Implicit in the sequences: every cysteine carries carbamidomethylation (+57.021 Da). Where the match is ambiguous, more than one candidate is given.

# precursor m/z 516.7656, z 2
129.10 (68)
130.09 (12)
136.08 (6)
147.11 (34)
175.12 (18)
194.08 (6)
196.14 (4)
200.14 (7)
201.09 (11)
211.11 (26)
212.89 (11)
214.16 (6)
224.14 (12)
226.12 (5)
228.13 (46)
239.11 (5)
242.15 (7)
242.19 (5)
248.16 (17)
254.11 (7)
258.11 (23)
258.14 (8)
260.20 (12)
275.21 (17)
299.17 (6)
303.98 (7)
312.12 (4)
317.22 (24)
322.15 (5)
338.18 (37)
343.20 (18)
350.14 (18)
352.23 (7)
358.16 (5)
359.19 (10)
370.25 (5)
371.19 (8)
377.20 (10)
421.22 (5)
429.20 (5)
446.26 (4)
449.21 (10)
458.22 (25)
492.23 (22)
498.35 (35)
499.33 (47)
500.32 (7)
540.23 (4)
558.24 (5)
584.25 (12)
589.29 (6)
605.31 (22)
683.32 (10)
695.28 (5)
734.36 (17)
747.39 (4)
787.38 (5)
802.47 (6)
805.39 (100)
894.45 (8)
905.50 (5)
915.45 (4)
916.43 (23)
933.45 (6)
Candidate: VQAELDETK - 99%
Molecular formula: C43H73N11O18; Bonds covered: 8 of 8; Protein: Synaptobrevin homolog YKT6 (YKT6, O15498); Protein positions: 142-150; Neutral mass: 1031.517 Da
Assignments: 129.10 y1-H2O; 130.09 y1-NH3; 147.11 y1; 200.14 a2; 201.09 int AE; 211.11 b2-NH3; 228.13 b2; 248.16 y2; 299.17 b3; 358.16 int ELD; 359.19 y3-H2O; 377.20 y3; 429.20 int AELD; 458.22 y8-H2O^2; 492.23 y4; 605.31 y5; 734.36 y6; 787.38 y7-H2O; 805.39 y7; 915.45 y8-H2O; 916.43 y8-NH3; 933.45 y8

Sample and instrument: The biological source of the sample is Homo sapiens. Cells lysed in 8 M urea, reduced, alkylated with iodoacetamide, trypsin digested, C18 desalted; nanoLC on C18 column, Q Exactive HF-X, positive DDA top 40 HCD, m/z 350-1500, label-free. Recorded for this sample: run type: blank. The protease used was trypsin. Fragmented using HCD.